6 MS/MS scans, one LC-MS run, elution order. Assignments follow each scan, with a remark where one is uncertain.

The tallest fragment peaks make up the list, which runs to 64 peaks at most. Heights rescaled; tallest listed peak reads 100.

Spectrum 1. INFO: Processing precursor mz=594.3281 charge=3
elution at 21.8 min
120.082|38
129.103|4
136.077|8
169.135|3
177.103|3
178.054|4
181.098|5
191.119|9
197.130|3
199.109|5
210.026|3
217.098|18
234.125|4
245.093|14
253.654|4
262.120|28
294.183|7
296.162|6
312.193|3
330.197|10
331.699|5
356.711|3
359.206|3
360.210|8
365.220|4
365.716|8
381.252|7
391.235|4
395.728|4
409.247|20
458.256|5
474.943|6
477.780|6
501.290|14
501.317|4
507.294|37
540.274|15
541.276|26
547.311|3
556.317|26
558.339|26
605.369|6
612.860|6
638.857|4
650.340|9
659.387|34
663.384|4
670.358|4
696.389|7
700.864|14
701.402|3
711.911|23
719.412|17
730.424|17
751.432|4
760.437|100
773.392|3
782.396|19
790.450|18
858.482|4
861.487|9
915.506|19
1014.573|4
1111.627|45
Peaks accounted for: y4 at 501.317, y5 at 558.339, y6 at 659.387, y6^2 at 330.197, y7 at 730.424, y7^2 at 365.716, y9 at 858.482, y10 at 915.506, y10^2 at 458.256, y11 at 1014.573, y12 at 1111.627, y12^2 at 556.317, y13^2 at 612.860, y14^2 at 663.384, y15^2 at 711.911, y15^3 at 474.943, y16^2 at 760.437, y16^3 at 507.294, b2 at 262.120, b6 at 670.358, y1-H2O at 129.103, y7-H2O^2 at 356.711, y12-H2O^2 at 547.311, y16-H2O^2 at 751.432, b2-NH3 at 245.093, a2 at 234.125, internal PV-CO at 169.135, internal PT-H2O at 181.098, internal PV at 197.130, internal PT at 199.109, internal PTI-H2O at 294.183, internal PPT at 296.162, internal PTI at 312.193, internal PPTI at 409.247, internal PPTIPV at 605.369, immonium F at 120.082
Candidate: FNPPTIPVGGAATGTRPK
Estimated confidence: confident
Runners-up: none close
Error: -0.4 ppm; Matched intensity: 68%; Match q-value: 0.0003; Stretches of unproven order: F1-N2, G10-A11, T15-K18

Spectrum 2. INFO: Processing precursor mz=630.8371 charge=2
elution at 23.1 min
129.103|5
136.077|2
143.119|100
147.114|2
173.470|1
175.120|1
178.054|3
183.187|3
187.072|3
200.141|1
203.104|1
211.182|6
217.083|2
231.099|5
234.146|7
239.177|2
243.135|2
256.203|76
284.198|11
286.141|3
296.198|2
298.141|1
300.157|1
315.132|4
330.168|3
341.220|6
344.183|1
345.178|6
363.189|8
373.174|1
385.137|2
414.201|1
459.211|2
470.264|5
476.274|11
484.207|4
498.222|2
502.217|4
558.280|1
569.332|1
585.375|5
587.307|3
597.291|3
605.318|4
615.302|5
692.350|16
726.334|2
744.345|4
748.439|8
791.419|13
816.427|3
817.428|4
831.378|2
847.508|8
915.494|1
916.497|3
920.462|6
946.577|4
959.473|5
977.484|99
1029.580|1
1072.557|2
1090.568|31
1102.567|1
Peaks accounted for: y1 at 147.114, y2 at 234.146, y3 at 363.189, y4 at 476.274, y5 at 605.318, y6 at 692.350, y7 at 791.419, y8 at 920.462, y9 at 977.484, y10 at 1090.568, b2 at 284.198, b3 at 341.220, b4 at 470.264, b5 at 569.332, y1-H2O at 129.103, y3-H2O at 345.178, y5-H2O at 587.307, y9-H2O at 959.473, y10-H2O at 1072.557, a1 at 143.119, a2 at 256.203, internal GE at 187.072, internal SE at 217.083, internal EI at 243.135, internal GEV at 286.141, internal LGE at 300.157, internal SEI at 330.168, internal GEVS at 373.174, internal SEIE at 459.211
Candidate: [Carbamidomethyl]-ILGEVSEIESK
Estimated confidence: fairly confident
Runners-up: none close
Error: -1.0 ppm; Matched intensity: 81%; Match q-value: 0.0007; Protein: DNA-directed RNA polymerase subunit beta (rpoB, Q1Q128); Protein positions: 869-879; Stretches of unproven order: none

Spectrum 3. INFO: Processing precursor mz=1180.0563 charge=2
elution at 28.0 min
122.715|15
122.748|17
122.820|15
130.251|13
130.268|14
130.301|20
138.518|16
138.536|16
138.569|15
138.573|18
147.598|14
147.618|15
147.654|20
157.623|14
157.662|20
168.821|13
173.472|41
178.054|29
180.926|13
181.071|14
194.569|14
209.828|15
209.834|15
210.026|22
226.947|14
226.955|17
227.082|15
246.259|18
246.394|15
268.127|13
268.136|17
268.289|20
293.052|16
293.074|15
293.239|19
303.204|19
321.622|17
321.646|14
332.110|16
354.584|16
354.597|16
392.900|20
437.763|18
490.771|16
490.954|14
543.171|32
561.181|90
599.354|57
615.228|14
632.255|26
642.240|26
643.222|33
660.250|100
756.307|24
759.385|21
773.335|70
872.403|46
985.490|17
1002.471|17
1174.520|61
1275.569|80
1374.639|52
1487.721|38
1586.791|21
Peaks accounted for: y3 at 303.204, y6 at 599.354, y7 at 759.385, y9 at 1002.471, y11 at 1174.520, y12 at 1275.569, y13 at 1374.639, y14 at 1487.721, y15 at 1586.791, b5 at 561.181, b6 at 660.250, b7 at 773.335, b8 at 872.403, b9 at 985.490, b5-H2O at 543.171, b6-H2O at 642.240, a6 at 632.255, internal DSE at 332.110
Candidate: [Carbamidomethyl]-GDSEDVIVLVTGDNEC[Carbamidomethyl]PAQGVK
Estimated confidence: doubtful
Runners-up: GDSED[Carbamidomethyl]VIVLVTGDNEC[Carbamidomethyl]PAQGVK (doubtful); GD[Carbamidomethyl]SEDVIVLVTGDNEC[Carbamidomethyl]PAQGVK (doubtful); GDSE[Carbamidomethyl]DVIVLVTGDNEC[Carbamidomethyl]PAQGVK (doubtful)

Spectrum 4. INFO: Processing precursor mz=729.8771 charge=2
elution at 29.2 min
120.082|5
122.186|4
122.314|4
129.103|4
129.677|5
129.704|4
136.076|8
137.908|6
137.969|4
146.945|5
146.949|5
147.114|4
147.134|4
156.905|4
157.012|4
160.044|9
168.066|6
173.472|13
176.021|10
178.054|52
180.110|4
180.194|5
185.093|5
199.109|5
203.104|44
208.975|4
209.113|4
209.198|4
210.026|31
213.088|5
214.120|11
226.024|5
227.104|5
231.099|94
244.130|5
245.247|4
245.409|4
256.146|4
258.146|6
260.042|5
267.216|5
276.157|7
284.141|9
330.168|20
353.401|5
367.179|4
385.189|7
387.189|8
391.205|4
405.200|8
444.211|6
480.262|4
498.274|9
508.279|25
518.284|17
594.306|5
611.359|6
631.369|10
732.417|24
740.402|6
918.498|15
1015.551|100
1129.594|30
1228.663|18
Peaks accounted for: y1 at 147.114, y2 at 276.157, y3 at 405.200, y4 at 518.284, y5 at 631.369, y6 at 732.417, y7 at 918.498, y8 at 1015.551, y8^2 at 508.279, y9 at 1129.594, y10 at 1228.663, b2 at 231.099, b3 at 330.168, b4 at 444.211, y1-H2O at 129.103, y2-H2O at 258.146, y3-H2O at 387.189, b2-H2O at 213.088, a2 at 203.104, internal VN at 214.120, internal PW-CO at 256.146, internal PW at 284.141, internal PWT-H2O at 367.179, internal PWT at 385.189, internal PWTI at 498.274, internal PWTII at 611.359, internal PWTIIE at 740.402
Candidate: TEVNPWTIIEEK
Estimated confidence: confident
Runners-up: none close
Error: -0.4 ppm; Matched intensity: 65%; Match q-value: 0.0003; Stretches of unproven order: T1-E2

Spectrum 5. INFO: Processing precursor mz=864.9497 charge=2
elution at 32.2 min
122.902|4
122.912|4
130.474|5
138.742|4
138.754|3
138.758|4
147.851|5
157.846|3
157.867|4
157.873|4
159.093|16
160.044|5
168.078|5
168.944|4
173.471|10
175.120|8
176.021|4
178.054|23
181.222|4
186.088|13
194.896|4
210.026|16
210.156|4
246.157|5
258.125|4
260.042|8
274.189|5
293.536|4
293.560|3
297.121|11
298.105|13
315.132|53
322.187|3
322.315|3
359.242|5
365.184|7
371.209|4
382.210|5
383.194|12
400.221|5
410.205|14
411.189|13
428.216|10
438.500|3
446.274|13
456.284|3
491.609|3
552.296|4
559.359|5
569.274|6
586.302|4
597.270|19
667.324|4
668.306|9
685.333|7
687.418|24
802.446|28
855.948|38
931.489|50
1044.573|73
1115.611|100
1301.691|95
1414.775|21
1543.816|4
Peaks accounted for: y1 at 175.120, y2 at 246.157, y3 at 359.242, y4 at 446.274, y5 at 559.359, y6 at 687.418, y7 at 802.446, y8 at 931.489, y9 at 1044.573, y10 at 1115.611, y11 at 1301.691, y12 at 1414.775, y13 at 1543.816, b2 at 186.088, b3 at 315.132, b4 at 428.216, b6 at 685.333, b2-H2O at 168.078, b3-H2O at 297.121, b3-NH3 at 298.105, b4-H2O at 410.205, b4-NH3 at 411.189, b5-NH3 at 597.270, b6-H2O at 667.324, b6-NH3 at 668.306, a4 at 400.221, prec-H2O^2 at 855.948, internal WA at 258.125, internal IWA at 371.209, immonium W at 159.093
Candidate: QGEIWALEDQLSLAR
Estimated confidence: confident
Runners-up: none close
Error: +0.3 ppm; Matched intensity: 78%; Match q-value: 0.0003; Protein: Uncharacterized protein (KsCSTR_14590, Q1Q1C8); Protein positions: 119-133; Stretches of unproven order: Q1-G2

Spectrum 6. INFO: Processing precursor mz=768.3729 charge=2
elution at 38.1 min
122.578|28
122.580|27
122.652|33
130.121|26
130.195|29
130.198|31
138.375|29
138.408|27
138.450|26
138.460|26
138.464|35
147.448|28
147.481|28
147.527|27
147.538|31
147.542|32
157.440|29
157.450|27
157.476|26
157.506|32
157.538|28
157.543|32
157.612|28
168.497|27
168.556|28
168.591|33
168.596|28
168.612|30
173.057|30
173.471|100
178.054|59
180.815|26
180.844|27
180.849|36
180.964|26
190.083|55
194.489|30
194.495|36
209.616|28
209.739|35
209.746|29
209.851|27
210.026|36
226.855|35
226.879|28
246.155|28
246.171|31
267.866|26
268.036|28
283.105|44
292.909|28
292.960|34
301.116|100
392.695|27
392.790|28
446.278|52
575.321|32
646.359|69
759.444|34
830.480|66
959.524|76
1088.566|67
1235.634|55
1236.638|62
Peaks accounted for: y3 at 446.278, y4 at 575.321, y5 at 646.359, y6 at 759.444, y7 at 830.480, y8 at 959.524, y9 at 1088.566, y10 at 1235.634, b2 at 173.057, b3 at 301.116, b3-H2O at 283.105, y10+i at 1236.638
Candidate: N[Deamidated]GQFEEAIAEWLK
Estimated confidence: confident
Runners-up: none close
Error: +0.6 ppm; Matched intensity: 29%; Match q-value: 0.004; Protein: Similar to Tpr region of human peroxisomal targeting signal-1 receptor Pex5 (KsCSTR_11710, Q1PYD6); Protein positions: 189-201; Stretches of unproven order: N1-G2, W11-K13

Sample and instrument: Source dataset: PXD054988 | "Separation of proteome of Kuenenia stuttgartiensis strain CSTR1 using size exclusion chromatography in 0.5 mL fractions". Sample origin: Candidatus Kuenenia stuttgartensis. Experimental condition: run type: fraction series; strain: CSTR1; material: cell extract; extract: size exclusion fraction F4 (0.5 mL); fraction: F4. enzyme=trypsin. Tandem mass spectra were obtained on Orbitrap Fusion by means of HCD fragmentation.